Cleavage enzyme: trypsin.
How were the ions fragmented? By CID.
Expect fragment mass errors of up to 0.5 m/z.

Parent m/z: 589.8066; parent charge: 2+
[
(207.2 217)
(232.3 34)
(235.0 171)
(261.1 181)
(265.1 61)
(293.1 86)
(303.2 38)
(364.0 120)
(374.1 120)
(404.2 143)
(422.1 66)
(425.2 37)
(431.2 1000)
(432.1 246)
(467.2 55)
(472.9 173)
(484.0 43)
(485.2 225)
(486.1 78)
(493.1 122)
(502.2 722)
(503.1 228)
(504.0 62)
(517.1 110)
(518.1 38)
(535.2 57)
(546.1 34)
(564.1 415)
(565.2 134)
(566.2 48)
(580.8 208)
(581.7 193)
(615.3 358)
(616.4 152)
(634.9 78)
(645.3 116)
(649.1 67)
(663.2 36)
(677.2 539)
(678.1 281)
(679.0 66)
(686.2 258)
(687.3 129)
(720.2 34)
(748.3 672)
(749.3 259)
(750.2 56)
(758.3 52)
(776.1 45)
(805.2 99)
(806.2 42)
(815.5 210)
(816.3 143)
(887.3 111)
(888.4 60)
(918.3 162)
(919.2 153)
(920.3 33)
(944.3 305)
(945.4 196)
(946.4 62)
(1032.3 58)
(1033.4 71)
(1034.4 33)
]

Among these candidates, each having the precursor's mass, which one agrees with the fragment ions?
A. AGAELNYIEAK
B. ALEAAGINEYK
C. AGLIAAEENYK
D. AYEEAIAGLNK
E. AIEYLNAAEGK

Pick D, AYEEAIAGLNK. Matching b and y ions: 1 for A, 1 for B, 1 for C, 18 for D and 2 for E.

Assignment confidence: very high, 99%
Interpreted peaks: 235.0 [b2], 261.1 [y2], 364.0 [b3], 374.1 [y3], 431.2 [y4], 432.1 [y4 13C], 472.9 [y9++], 485.2 [y5-NH3], 486.1 [y5-NH3 13C], 493.1 [b4], 502.2 [y5], 503.1 [y5 13C], 546.1 [b5-H2O], 564.1 [b5], 565.2 [b5 13C], 580.8 [prec-H2O++], 615.3 [y6], 616.4 [y6 13C], 677.2 [b6], 678.1 [b6 13C], 686.2 [y7], 687.3 [y7 13C], 720.2 [a7], 748.3 [b7], 749.3 [b7 13C], 805.2 [b8], 806.2 [b8 13C], 815.5 [y8], 816.3 [y8 13C], 918.3 [b9], 944.3 [y9], 945.4 [y9 13C], 1032.3 [b10]